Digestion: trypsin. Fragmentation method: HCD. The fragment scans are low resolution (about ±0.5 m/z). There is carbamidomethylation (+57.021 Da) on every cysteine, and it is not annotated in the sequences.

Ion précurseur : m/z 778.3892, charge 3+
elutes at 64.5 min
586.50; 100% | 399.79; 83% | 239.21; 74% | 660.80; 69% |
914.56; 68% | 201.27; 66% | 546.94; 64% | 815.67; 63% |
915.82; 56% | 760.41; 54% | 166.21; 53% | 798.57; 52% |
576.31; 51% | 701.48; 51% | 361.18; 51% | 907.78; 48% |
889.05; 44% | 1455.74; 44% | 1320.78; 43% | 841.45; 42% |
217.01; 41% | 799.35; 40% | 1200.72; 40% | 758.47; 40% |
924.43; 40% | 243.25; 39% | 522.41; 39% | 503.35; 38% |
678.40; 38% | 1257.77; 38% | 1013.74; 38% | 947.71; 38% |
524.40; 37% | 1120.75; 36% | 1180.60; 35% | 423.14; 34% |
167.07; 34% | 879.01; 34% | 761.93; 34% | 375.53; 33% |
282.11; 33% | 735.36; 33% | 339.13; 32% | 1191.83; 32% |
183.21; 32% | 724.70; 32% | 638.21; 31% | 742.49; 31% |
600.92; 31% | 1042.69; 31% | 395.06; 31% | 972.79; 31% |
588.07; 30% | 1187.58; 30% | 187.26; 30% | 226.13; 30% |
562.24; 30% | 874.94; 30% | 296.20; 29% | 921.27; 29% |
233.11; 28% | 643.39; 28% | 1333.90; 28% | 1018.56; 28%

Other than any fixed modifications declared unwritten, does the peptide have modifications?
No reportable modification.

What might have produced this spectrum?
{"APLGTHVEWEAEVVNDKPGER": "99%"}

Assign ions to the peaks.
mz,ion
586.50,y5
660.80,b12^2+
914.56,y8
815.67,y7
701.48,y6
361.18,y3
1320.78,b12
1013.74,y9
947.71,y16^2+
1120.75,b10
879.01,y15^2+

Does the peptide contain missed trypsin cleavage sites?
No site was missed.

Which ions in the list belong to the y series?
y3, y5, y6, y7, y8, y9, y15 and y16.